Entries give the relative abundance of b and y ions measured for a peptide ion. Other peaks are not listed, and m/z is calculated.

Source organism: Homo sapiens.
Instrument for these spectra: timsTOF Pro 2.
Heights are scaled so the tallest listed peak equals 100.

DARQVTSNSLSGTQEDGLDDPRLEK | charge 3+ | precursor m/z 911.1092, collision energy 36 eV
343.172	50	b3
579.293	100	y10²⁺
642.393	34	y5
757.420	33	y6
886.937	81	y16²⁺
1045.467	40	b20²⁺
1072.538	44	b10
1093.993	44	b21²⁺
1159.570	17	b11

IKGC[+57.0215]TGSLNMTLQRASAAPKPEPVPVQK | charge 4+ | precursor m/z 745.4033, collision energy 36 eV
447.258	66	y8²⁺
471.293	71	y4
559.832	43	y10²⁺
560.286	78	b5
617.308	49	b6
667.414	62	y6
674.385	71	y13²⁺
796.456	54	y7
816.421	73	b15²⁺
817.424	60	b8
893.509	100	y8
895.456	44	b17²⁺
930.975	66	b18²⁺
931.467	85	b9
959.049	55	y18²⁺
1043.548	49	b20²⁺
1081.591	46	y20²⁺
1118.657	62	y10
1163.555	23	b11
1189.694	46	y11
1254.657	34	b24²⁺
1404.697	28	b13

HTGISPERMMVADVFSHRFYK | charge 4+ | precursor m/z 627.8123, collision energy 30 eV
375.706	69	y5²⁺
409.219	46	b4
457.245	55	y3
492.756	56	y7²⁺
542.290	70	y8²⁺
570.768	77	b10²⁺
593.304	68	b6
599.804	75	y9²⁺
613.346	39	y4
620.302	84	b11²⁺
713.334	100	b13²⁺
722.347	27	b7
750.405	75	y5
762.869	66	b14²⁺
837.437	64	y6
878.448	38	b8
879.919	50	b16²⁺
984.505	27	y7